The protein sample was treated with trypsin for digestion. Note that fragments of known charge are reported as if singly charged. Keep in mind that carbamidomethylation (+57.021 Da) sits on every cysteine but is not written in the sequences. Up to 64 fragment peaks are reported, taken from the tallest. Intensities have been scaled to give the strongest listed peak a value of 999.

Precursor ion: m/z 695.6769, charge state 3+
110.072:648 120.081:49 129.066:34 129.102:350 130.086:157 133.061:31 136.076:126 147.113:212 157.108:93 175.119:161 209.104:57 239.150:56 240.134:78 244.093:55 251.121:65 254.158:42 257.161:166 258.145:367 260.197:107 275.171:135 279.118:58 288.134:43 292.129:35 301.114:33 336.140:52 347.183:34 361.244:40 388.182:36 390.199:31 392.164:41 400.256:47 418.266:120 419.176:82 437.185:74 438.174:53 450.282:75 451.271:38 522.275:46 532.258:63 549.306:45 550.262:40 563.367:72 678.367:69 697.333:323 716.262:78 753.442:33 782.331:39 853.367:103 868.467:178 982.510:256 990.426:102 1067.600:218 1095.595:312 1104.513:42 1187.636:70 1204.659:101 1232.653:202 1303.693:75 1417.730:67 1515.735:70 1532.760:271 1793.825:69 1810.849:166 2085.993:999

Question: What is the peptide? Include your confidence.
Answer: {"RPPVIW[Trp->Kynurenin]DNLHANDYDQK": "90%"}

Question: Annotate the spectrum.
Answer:
| m/z | ion |
|---|---|
| 147.113 | y1+ |
| 275.171 | y2+ |
| 390.199 | y3+ |
| 782.331 | y6+ |
| 853.367 | y7+ |
| 990.426 | y8+ |
| 254.158 | b2+ |
| 450.282 | b4+ |
| 563.367 | b5+ |
| 753.442 | b6+ |
| 868.467 | b7+ |
| 982.510 | b8+ |
| 1095.595 | b9+ |
| 1232.653 | b10+ |
| 1303.693 | b11+ |
| 1417.730 | b12+ |
| 1532.760 | b13+ |
| 1810.849 | b15+ |
| 129.102 | y1-H2O+ |
| 130.086 | y1-NH3+ |
| 257.161 | y2-H2O+ |
| 258.145 | y2-NH3+ |
| 1515.735 | b13-NH3+ |
| 1793.825 | b15-NH3+ |
| 1067.600 | a9+ |
| 1204.659 | a10+ |
| 209.104 | HA internal |
| 244.093 | DQ internal |
| 301.114 | AND internal |
| 438.174 | HAND internal |
| 110.072 | Imm-H |
| 136.076 | Imm-Y |